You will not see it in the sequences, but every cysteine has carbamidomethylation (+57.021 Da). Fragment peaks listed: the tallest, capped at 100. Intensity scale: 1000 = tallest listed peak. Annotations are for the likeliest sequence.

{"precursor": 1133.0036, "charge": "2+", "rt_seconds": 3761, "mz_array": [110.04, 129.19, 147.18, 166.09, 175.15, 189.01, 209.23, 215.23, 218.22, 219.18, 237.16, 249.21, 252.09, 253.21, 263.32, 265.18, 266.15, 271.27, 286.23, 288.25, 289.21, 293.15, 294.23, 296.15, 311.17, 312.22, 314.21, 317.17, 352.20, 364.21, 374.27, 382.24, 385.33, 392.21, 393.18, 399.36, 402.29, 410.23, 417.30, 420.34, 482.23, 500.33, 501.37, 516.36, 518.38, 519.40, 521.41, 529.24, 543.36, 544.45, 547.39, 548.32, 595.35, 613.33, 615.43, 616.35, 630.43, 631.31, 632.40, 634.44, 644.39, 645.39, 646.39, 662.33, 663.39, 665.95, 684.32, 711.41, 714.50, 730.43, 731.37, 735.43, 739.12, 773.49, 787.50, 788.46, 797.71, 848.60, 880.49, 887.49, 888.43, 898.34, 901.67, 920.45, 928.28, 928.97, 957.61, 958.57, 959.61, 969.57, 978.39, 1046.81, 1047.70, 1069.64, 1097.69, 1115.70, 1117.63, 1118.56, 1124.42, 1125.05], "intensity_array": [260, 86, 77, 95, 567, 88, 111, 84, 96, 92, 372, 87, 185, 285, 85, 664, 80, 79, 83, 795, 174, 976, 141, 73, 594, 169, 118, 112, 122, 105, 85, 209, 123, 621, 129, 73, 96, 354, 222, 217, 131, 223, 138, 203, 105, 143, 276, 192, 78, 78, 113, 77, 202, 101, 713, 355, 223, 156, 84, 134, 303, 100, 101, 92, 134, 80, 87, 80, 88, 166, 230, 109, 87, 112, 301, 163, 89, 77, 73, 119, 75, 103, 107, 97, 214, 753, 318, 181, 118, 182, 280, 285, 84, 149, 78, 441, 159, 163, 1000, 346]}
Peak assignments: y1 +R = 175.15 | y2 +I = 288.25 | y3 +E = 417.30 | y4 +V = 516.36 | y5 +V = 615.43 | y6 +D = 730.43 | y7 +G = 787.50 | y9 +GI = 957.61 | y10 +C = 1117.63 | b2 +(+42.01)-MH = 311.17 | b3 +V = 410.23 | b4 +H = 547.39 | b5 +D = 662.33 | y2-17 = 271.27 | y3-18 = 399.36 | b2-18 = 293.15 | b3-18 = 392.21 | b4-18 = 529.24 | b5-18 = 644.39 | b7-18 = 887.49 | a3 = 382.24 | precursor-18^2+ = 1124.42 | imm H = 110.04 | b3-18 M+1 = 393.18 | y5 M+1 = 616.35 | b5-18 M+1 = 645.39 | y7 M+1 = 788.46 | y9 M+1 = 958.57
Peptide: (+42.01)-MHVHDENNECGIGDVVEIR
Reliability: less likely
Could also be: none close

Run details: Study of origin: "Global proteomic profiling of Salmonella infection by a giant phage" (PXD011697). Experimental condition: organism: Salmonella enterica serovar Typhimurium; material: cells; medium: M9CA medium with glucose. Peptides were produced with trypsin as the protease. Note that the instrument was Orbitrap Fusion Lumos. Fragments were measured at unit resolution, so match them within 0.5 m/z.